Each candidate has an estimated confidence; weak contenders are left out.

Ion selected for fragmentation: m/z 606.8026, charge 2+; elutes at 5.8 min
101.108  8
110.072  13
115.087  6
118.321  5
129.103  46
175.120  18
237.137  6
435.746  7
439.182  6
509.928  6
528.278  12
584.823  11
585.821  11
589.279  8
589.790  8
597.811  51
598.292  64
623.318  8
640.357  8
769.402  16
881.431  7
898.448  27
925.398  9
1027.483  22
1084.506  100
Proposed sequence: KGEEEH[Oxidation]QALR (confidence 70%)
Assignments: 101.11 is a1, 110.07 is immonium H, 175.12 is y1, 598.29 is parent-NH3^2, 640.36 is y5, 769.40 is y6, 898.45 is y7, 925.40 is b8, 1027.48 is y8, 1084.51 is y9

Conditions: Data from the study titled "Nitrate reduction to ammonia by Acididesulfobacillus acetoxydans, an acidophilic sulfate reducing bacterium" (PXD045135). This sample is of Acididesulfobacillus acetoxydans origin. Conditions of this sample: strain: DSM 29876; material: cells; medium: anoxic basal medium with glycerol and yeast extract; time: mid-exponential phase; treatment: nitrate as electron acceptor (20 mM nitrate). The protease used was trypsin. The mass spectrometer used was Orbitrap Exploris 480, with HCD as the fragmentation method.